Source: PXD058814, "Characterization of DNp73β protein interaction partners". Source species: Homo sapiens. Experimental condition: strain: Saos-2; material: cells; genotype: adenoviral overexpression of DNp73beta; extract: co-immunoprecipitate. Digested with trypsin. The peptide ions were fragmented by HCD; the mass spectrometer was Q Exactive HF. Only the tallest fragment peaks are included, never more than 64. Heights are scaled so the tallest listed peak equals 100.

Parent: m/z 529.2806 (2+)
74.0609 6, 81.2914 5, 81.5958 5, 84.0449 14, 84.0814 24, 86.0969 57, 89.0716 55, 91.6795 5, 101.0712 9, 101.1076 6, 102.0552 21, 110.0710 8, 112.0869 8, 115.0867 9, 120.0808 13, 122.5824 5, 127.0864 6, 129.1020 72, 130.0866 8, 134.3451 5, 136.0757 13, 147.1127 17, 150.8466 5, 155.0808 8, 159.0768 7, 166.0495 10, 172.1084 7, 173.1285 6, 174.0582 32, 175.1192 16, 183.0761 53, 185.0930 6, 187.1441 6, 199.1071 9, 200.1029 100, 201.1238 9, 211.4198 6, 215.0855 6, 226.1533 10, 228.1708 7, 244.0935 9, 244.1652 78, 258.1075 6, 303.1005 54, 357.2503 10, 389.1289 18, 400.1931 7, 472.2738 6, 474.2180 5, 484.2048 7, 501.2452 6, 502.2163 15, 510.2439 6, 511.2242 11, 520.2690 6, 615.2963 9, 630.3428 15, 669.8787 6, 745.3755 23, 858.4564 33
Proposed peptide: AQLDSADIPK
P(correct): 0.99
Other possibilities: none found
Modifications: none; Calculated monoisotopic mass: 1056.5451 Da; Bond coverage: 7 of 9; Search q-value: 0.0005; Source protein: Peptidase inhibitor 15 (PI15, O43692); Position in protein: 46-55; Organism: Homo sapiens; Neutral mass: 1056.547 Da
Peak assignments:
74.0609 6 <unknown>, 81.2914 5 <unknown>, 81.5958 5 <unknown>, 84.0449 14 <imm(Q-NH3)>, 84.0814 24 <imm(K-NH3)>, 86.0969 57 <imm(L/I)>, 89.0716 55 <unknown>, 91.6795 5 <unknown>, 101.0712 9 <imm(Q)>, 101.1076 6 <imm(K)>, 102.0552 21 <unknown>, 110.0710 8 <unknown>, 112.0869 8 <unknown>, 115.0867 9 <unknown>, 120.0808 13 <unknown>, 122.5824 5 <unknown>, 127.0864 6 <unknown>, 129.1020 72 <y1-H2O>, 130.0866 8 <y1-NH3>, 134.3451 5 <unknown>, 136.0757 13 <unknown>, 147.1127 17 <y1>, 150.8466 5 <unknown>, 155.0808 8 <unknown>, 159.0768 7 <int SA>, 166.0495 10 <unknown>, 172.1084 7 <a2>, 173.1285 6 <unknown>, 174.0582 32 <unknown>, 175.1192 16 <unknown>, 183.0761 53 <b2-NH3>, 185.0930 6 <unknown>, 187.1441 6 <unknown>, 199.1071 9 <unknown>, 200.1029 100 <b2>, 201.1238 9 <unknown>, 211.4198 6 <unknown>, 215.0855 6 <unknown>, 226.1533 10 <y2-H2O>, 228.1708 7 <unknown>, 244.0935 9 <unknown>, 244.1652 78 <y2>, 258.1075 6 <unknown>, 303.1005 54 <unknown>, 357.2503 10 <y3>, 389.1289 18 <int DSAD>, 400.1931 7 <unknown>, 472.2738 6 <y4>, 474.2180 5 <unknown>, 484.2048 7 <unknown>, 501.2452 6 <unknown>, 502.2163 15 <unknown>, 510.2439 6 <unknown>, 511.2242 11 <unknown>, 520.2690 6 <parent-H2O^2>, 615.2963 9 <unknown>, 630.3428 15 <y6>, 669.8787 6 <unknown>, 745.3755 23 <y7>, 858.4564 33 <y8>